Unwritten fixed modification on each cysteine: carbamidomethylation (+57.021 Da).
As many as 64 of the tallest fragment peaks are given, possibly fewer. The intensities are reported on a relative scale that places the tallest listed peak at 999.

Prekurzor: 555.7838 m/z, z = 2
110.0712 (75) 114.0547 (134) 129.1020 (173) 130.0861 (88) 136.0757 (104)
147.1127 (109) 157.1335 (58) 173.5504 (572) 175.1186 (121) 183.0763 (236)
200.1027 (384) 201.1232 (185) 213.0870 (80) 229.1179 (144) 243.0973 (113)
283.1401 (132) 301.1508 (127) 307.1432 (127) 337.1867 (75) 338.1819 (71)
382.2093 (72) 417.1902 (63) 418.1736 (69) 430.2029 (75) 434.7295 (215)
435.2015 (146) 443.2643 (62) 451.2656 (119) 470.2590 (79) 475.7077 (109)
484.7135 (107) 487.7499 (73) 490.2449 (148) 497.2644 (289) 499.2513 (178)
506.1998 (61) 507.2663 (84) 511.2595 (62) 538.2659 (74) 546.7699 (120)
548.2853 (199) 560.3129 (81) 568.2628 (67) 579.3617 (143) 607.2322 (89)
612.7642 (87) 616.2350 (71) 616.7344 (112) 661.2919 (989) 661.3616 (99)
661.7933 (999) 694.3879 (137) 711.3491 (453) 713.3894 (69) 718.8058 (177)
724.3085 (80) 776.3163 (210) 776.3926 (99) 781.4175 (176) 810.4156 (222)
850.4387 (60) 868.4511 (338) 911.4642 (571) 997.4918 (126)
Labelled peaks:
y1 +K: 147.1127
y2 +C: 307.1432
y3 +Q: 435.2015
y4 +L: 548.2853
y5 +Y: 711.3491
y6 +V: 810.4156
y7 +T: 911.4642
b2 +AQ: 200.1027
b3 +T: 301.1508
y1-18: 129.1020
y1-17: 130.0861
y3-18: 417.1902
y3-17: 418.1736
y8-18^2: 511.2595
b2-17: 183.0763
b3-18: 283.1401
b4-18: 382.2093
imm. Y: 136.0757
ID: AQTVYLQCK
Match probability: 99%
Other candidates: none
Modified residues: only the fixed ones | Theoretical neutral mass: 1109.5539 Da | Protein match: Ras GTPase-activating protein 4 (Rasa4, Q6PFQ7) | Species: Mus musculus | Observed mass: 1109.553 Da

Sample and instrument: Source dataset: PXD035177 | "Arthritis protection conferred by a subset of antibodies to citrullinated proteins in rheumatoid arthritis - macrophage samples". The analysed material came from Mus musculus. LPS-stimulated macrophage membrane/cytosolic protein extract immunoprecipitated with biotinylated antibodies on streptavidin beads; DTT/iodoacetamide, trypsin digestion, C18 desalting; nanoLC C18 50 cm, 80 min gradient, Orbitrap Fusion Lumos. Experimental condition: material: macrophage protein extract; treatment: LPS stimulation overnight; dose: 500 ng/ml LPS; extract: immunoprecipitation with biotinylated monoclonal antibody. Digestion was done with trypsin. The mass spectrometer used was Orbitrap Fusion Lumos, with HCD as the fragmentation method.